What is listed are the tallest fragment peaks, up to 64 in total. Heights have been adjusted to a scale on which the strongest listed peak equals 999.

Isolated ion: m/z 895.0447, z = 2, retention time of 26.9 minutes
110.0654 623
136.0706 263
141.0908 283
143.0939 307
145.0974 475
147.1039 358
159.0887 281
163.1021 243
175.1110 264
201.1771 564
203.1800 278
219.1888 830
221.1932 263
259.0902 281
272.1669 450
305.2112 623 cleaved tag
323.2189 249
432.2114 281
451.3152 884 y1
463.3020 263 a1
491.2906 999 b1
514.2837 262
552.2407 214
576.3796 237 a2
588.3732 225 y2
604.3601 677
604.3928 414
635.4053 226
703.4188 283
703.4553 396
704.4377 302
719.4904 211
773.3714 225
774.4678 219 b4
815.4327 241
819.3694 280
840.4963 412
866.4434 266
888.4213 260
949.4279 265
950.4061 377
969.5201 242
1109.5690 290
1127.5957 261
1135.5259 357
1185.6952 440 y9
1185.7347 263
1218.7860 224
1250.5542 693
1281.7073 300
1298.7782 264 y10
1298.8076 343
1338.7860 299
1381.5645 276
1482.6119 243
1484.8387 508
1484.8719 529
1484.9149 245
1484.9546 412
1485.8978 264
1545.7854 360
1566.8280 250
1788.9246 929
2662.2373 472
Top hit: [iTRAQ8plex]-WIGLAGEGLHK[iTRAQ8plex] 0.99
PTMs: an iTRAQ 8-plex tag on the N-terminus and an iTRAQ 8-plex tag on K11
Chemical formula: C69[13C]14H133N21[15N]2O20
Calculated mass: 1788.0508 Da
Precursor mass error: +13.5 ppm
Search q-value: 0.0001
Precursor neutral mass: 1788.075 Da

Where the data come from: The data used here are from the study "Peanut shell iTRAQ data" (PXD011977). The sample was obtained from Arachis hypogaea. Experimental condition: run type: fraction series; material: shell; extract: high-pH reversed-phase peptide fraction; itraq channels: mixed treatment conditions. Proteins were cut into peptides with trypsin. The measurements were made on TripleTOF 5600.